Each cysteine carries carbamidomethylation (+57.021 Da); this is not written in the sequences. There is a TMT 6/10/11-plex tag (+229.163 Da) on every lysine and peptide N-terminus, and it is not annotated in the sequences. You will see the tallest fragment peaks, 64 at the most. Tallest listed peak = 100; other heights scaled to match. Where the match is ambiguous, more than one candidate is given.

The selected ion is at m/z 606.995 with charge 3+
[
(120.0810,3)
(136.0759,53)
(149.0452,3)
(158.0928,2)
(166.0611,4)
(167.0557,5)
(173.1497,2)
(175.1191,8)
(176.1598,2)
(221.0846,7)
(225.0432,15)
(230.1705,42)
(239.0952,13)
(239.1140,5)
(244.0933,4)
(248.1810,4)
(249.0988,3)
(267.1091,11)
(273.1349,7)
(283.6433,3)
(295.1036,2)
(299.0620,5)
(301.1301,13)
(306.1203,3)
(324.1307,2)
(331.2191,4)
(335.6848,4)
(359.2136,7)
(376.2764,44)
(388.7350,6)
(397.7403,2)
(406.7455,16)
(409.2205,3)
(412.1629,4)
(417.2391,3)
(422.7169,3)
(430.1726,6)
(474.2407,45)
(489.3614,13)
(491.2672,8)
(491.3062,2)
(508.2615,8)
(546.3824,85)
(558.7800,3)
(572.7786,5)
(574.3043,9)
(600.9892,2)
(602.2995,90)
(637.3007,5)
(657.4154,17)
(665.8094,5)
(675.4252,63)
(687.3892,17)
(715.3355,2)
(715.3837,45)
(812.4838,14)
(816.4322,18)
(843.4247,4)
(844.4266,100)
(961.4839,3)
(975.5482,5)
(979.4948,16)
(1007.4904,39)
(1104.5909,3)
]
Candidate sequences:
1. EDQIEYHEGLK | 99%
PTMs: only the fixed ones | Molecular formula: C75[13C]8H129N17[15N]2O26 | Share of listed intensity explained: 87% | Source protein: Dedicator of cytokinesis protein 11 (Dock11, A2AF47) | Position in protein: 2007-2017 | Precursor neutral mass: 1817.963 Da | Residues the ladder does not order: none
Peak annotations: 844.4266 = b5, 602.2995 = b3, 546.3824 = y3, 675.4252 = y4, 136.0759 = immonium Y, 715.3837 = b4, 474.2407 = b2, 376.2764 = y1, 230.1705 = intact tag, 1007.4904 = b6, 816.4322 = a5, 687.3892 = a4, 657.4154 = y4-H2O, 406.7455 = y5^2, 979.4948 = a6, 812.4838 = y5, 489.3614 = y2, 301.1301 = int YH, 267.1091 = int HE, 574.3043 = a3, 359.2136 = b1, 273.1349 = int YH-CO, 430.1726 = int EYH, 665.8094 = b9^2, 637.3007 = b8^2, 239.1140 = int HE-CO, 572.7786 = b7^2, 975.5482 = y6, 244.0933 = int DQ, 331.2191 = a1, 412.1629 = int EYH-H2O, 306.1203 = int HEG-H2O, 1104.5909 = y7, 249.0988 = int HE-H2O, 600.9892 = p-H2O^3, 397.7403 = y5-H2O^2, 324.1307 = int HEG

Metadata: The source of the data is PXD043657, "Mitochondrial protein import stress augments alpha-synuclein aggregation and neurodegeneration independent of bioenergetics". The specimen is from Mus musculus. The sample was digested using trypsin. The measurements were made on Orbitrap Fusion Lumos.